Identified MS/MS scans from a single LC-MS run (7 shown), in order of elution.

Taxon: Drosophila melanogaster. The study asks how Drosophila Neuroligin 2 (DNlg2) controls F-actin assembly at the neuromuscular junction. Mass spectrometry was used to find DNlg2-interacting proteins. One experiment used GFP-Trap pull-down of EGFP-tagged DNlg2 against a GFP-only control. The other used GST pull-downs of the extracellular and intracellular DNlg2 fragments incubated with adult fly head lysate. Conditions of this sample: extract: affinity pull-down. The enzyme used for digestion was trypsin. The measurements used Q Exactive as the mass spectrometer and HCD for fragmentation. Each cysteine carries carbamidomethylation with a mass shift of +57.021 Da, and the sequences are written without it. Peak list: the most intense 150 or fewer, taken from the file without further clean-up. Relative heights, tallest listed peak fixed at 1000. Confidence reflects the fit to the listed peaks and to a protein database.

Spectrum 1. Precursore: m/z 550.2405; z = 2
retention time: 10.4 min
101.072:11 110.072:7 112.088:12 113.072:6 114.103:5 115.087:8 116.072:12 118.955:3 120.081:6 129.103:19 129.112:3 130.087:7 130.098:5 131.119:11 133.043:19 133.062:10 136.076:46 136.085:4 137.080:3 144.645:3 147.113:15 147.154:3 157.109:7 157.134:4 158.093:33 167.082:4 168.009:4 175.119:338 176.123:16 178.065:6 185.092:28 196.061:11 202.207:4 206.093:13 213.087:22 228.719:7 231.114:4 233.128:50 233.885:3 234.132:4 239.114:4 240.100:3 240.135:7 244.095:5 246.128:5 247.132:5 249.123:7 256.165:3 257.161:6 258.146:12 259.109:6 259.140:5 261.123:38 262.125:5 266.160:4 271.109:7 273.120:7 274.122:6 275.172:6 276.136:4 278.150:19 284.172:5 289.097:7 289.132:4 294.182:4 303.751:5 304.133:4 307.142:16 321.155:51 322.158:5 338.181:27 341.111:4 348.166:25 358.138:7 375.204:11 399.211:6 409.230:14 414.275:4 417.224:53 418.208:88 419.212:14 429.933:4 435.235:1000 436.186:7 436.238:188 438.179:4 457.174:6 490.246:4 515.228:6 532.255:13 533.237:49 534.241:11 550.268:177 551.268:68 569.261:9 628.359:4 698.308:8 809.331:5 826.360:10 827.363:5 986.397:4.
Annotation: immonium Q (101.072), immonium H (110.072), immonium R-NH3 (112.088), immonium R (129.112), immonium C(cam) (133.043), y1-H2O (157.109), y1-NH3 (158.093), y1 (175.119), y1 13C (176.123), a2 (246.128), y3 (409.230), y4 (569.261), y5 (698.308), y6-NH3 (809.331), y6 (826.360), y6 13C (827.363), y7 (986.397)
Best hit: ICQECPHR
Confidence: 90%
Cleavages seen: 6 of 7
Source protein: Probable ubiquitin carboxyl-terminal hydrolase FAF (faf, P55824)
Residues: 1838-1845
Taxon: Drosophila melanogaster
Neutral mass: 1098.466 Da

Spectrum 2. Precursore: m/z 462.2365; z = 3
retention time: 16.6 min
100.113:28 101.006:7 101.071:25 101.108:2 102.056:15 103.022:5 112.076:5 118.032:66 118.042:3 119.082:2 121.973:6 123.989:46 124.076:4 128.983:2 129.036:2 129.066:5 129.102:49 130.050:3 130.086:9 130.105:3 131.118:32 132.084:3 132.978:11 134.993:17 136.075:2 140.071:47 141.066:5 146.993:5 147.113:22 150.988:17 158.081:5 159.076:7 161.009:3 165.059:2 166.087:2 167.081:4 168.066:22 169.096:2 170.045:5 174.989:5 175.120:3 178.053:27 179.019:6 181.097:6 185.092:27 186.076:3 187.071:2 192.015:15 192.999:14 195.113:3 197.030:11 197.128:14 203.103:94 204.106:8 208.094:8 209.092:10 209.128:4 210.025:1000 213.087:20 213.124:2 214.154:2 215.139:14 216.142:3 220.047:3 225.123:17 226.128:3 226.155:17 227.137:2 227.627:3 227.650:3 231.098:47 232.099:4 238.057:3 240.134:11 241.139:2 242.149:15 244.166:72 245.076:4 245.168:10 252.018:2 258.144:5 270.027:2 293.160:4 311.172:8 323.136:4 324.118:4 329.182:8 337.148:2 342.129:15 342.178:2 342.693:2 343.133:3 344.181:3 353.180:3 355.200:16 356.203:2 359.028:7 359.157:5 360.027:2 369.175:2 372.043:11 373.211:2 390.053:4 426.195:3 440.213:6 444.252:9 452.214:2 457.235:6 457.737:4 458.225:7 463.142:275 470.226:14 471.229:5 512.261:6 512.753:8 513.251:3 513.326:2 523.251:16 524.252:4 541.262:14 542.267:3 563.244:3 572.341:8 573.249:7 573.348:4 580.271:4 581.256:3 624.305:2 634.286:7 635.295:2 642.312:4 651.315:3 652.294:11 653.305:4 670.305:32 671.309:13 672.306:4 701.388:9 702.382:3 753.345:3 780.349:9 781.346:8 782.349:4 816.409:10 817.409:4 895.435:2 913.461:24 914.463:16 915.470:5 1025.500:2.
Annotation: immonium Q (101.071), immonium K (101.108), immonium E (102.056), y1-H2O (129.102), y1-NH3 (130.086), y1-H2O 13C (130.105), y1 (147.113), a2 (203.103), a2 13C (204.106), b2-H2O (213.087), y2-H2O (226.155), y2-NH3 (227.137), b2 (231.098), b2 13C (232.099), y2 (244.166), y2 13C (245.168), b3 (344.181), y3-H2O (355.200), y3-H2O 13C (356.203), y3 (373.211), y8++ (457.235), y8++ 13C (457.737), y9-H2O++ (512.261), y9-NH3++ (512.753), y9-NH3++ 13C (513.251), y5 (572.341), y5 13C (573.348), y6 (701.388), y7 (816.409), y7 13C (817.409), y8 (913.461), y8 13C (914.463), y8 13C2 (915.470)
Best hit: TEIQPDEKAEPK
Confidence: 90%
Cleavages seen: 9 of 11
Source protein: ATP synthase subunit gamma, mitochondrial (ATPsyngamma, O01666)
Residues: 81-92
Taxon: Drosophila melanogaster
Neutral mass: 1383.688 Da

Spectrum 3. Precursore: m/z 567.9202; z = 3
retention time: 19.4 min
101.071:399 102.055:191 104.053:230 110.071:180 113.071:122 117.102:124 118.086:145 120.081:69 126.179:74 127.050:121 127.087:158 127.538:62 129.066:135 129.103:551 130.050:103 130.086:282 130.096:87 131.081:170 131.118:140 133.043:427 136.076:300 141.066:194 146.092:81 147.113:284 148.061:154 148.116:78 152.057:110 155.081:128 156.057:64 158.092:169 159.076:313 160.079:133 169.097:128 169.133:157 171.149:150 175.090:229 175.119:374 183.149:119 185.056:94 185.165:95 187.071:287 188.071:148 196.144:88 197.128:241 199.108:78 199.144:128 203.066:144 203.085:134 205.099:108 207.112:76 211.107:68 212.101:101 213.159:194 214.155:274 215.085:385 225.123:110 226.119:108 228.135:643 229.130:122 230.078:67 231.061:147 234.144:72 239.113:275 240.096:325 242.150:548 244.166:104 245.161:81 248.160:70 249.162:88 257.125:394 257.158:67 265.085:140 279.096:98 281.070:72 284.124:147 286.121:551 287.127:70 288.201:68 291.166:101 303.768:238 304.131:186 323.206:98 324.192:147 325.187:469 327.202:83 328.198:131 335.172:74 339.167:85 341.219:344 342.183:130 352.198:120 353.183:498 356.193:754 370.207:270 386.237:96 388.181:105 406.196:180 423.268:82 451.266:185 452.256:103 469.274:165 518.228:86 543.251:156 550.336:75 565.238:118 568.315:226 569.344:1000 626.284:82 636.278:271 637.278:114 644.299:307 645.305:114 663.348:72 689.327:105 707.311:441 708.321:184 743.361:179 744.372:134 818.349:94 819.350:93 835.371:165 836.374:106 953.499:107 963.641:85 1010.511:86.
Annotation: immonium H (110.071), y1-H2O (129.103), y1-NH3 (130.086), a2 (131.081), immonium C(cam) (133.043), b2-H2O (141.066), y1 (147.113), y1 13C (148.116), b2 (159.076), y2 (234.144), y3 (291.166), y4-H2O (388.181), y4 (406.196), y5 (543.251), y6-H2O (626.284), y6 (644.299), y6 13C (645.305), y7 (743.361), y9 (953.499), y10 (1010.511)
Best hit: GTCGGDSGGPLVTHDGSK
Confidence: 90%
Cleavages seen: 10 of 17
Source protein: trypsin (Jon66Ci, Q9VSJ1)
Residues: 203-220
Taxon: Drosophila melanogaster
Neutral mass: 1700.739 Da

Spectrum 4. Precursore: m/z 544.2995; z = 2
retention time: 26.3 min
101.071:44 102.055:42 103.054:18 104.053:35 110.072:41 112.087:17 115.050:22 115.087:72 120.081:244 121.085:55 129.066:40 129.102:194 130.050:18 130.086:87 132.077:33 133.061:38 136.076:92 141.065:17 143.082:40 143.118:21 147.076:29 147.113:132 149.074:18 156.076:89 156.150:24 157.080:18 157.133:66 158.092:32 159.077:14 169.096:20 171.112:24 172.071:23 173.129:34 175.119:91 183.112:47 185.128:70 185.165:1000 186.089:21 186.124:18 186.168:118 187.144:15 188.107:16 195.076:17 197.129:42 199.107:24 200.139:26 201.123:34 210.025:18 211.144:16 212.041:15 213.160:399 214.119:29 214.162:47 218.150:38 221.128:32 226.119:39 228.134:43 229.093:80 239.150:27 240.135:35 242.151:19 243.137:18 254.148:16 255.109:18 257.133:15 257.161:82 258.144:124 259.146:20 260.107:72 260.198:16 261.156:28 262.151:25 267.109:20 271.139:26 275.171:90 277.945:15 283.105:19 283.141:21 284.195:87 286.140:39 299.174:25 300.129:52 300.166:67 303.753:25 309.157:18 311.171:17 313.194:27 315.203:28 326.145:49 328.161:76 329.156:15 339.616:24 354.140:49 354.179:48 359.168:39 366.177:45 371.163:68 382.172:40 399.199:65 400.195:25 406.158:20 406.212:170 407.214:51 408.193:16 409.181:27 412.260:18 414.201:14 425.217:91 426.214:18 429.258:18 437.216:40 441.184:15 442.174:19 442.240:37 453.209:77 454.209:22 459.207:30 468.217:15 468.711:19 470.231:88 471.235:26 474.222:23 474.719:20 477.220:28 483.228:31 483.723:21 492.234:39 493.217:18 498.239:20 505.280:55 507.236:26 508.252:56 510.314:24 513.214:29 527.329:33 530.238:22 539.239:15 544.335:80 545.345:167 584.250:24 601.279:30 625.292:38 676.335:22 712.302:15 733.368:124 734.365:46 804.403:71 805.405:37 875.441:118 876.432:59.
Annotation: immonium Q (101.071), immonium M (104.053), y1-H2O (129.102), y1-NH3 (130.086), y1 (147.113), a2 (185.165), internal AGG (186.089), a2 13C (186.168), b2 (213.160), b2 13C (214.162), internal GGN (229.093), y2-H2O (257.161), y2-NH3 (258.144), y2-NH3 13C (259.146), internal GNV (271.139), y2 (275.171), b3 (284.195), internal AGGN (300.129), internal GGNV (328.161), y3 (406.212), y3 13C (407.214), y4 (505.280), y7 (733.368), y7 13C (734.365), y8 (804.403), y8 13C (805.405), y9 (875.441)
Best hit: VIAAGGNVMQK
Confidence: 99%
Cleavages seen: 7 of 10
Source protein: Unconventional myosin ID (Myo31DF, Q23978)
Residues: 315-325
Taxon: Drosophila melanogaster
Neutral mass: 1086.584 Da

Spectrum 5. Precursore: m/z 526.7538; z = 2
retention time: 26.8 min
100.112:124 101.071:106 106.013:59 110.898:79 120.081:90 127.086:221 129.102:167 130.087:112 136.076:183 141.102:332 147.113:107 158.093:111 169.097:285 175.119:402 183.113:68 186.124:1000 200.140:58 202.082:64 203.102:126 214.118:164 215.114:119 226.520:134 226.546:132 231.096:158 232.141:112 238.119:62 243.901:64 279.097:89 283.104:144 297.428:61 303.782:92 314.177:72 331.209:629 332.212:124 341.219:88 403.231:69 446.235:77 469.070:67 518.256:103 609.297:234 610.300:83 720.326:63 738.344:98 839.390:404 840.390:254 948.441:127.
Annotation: immonium Y (136.076), y1-NH3 (158.093), y1 (175.119), a2 (186.124), internal TE-CO (203.102), b2 (214.118), y2-NH3 (215.114), internal TE (231.096), y2 (232.141), internal YD (279.097), y3 (331.209), y3 13C (332.212), y4 (446.235), y5 (609.297), y5 13C (610.300), y6-H2O (720.326), y6 (738.344), y7 (839.390), y7 13C (840.390)
Best hit: NVTEYDVGR
Confidence: 99%
Cleavages seen: 7 of 8
Source protein: Protein Obscurin (Obsc, A8DYP0)
Residues: 2779-2787
Taxon: Drosophila melanogaster
Neutral mass: 1051.493 Da

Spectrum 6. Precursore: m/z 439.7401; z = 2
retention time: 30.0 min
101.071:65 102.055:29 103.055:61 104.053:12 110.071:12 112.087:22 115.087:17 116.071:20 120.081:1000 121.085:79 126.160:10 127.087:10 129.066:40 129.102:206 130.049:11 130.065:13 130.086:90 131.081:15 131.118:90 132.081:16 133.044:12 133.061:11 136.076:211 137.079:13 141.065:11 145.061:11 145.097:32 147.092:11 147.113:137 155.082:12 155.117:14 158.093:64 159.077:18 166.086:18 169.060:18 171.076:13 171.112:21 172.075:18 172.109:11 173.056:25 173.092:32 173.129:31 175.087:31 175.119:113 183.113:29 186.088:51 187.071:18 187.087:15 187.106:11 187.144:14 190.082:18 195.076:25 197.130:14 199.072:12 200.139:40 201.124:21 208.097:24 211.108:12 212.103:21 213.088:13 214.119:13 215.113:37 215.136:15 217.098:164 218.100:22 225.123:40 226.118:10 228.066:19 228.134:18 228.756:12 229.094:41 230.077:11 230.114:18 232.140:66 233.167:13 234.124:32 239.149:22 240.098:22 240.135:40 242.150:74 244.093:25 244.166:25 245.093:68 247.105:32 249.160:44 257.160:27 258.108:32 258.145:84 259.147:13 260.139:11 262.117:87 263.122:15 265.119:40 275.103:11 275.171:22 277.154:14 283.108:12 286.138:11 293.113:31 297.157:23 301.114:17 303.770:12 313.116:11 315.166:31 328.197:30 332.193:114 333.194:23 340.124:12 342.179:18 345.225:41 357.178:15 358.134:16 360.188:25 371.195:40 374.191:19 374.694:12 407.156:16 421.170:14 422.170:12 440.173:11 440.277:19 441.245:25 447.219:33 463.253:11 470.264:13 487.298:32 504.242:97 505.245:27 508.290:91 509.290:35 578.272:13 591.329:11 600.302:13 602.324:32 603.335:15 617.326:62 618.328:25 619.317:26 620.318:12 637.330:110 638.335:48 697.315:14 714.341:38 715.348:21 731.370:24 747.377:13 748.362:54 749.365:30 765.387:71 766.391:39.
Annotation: immonium Q (101.071), immonium E (102.055), immonium R-NH3 (112.087), immonium Y (136.076), immonium Y 13C (137.079), y1-NH3 (158.093), y1 (175.119), y2-NH3 (215.113), b2-NH3 (225.123), y2 (232.140), b2 (242.150), y3-NH3 (328.197), y3 (345.225), b3 (371.195), y6-H2O++ (374.191), y6-H2O++ 13C (374.694), internal QEY (421.170), y4 (508.290), y4 13C (509.290), y5-H2O (619.317), y5-H2O 13C (620.318), y5 (637.330), y5 13C (638.335), y6-H2O (747.377), y6-NH3 (748.362), y6-NH3 13C (749.365), y6 (765.387), y6 13C (766.391)
Best hit: IQEYLGR
Confidence: 99%
Cleavages seen: 6 of 6
Source protein: LP07472p (SKI3, Q6NNB2)
Residues: 144-150
Taxon: Drosophila melanogaster
Neutral mass: 877.466 Da

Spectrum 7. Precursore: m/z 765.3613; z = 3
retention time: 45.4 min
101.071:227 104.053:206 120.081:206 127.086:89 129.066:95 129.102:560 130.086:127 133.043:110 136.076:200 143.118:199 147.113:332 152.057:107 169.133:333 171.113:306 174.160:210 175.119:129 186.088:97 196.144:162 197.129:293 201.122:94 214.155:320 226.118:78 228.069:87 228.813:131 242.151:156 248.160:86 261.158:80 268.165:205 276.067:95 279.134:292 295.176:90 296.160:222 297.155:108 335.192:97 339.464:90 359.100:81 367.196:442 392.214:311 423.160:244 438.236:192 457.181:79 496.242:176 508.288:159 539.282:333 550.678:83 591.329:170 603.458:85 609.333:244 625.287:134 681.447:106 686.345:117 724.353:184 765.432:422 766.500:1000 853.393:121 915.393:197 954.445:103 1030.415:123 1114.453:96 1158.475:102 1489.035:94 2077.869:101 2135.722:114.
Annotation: a1 (101.071), immonium F (120.081), y1-H2O (129.102), y1-NH3 (130.086), immonium C(cam) (133.043), y1 (147.113), a2 (214.155), b2 (242.151), y2 (248.160), internal PVA (268.165), b3-H2O (295.176), b3-NH3 (296.160), y3 (335.192), b4-NH3 (367.196), y4 (392.214), b5-NH3 (438.236), b6-H2O (508.288), y5 (539.282), b7-H2O (609.333), y8 (915.393), y9 (1030.415), y10 (1158.475)
Best hit: QIAAAATPVANQQDSCEFGSTK
Confidence: 90%
Cleavages seen: 9 of 21
Source protein: Phosphate carrier protein, mitochondrial (Mpcp2, Q9XZE4)
Residues: 39-60
Taxon: Drosophila melanogaster
Neutral mass: 2293.062 Da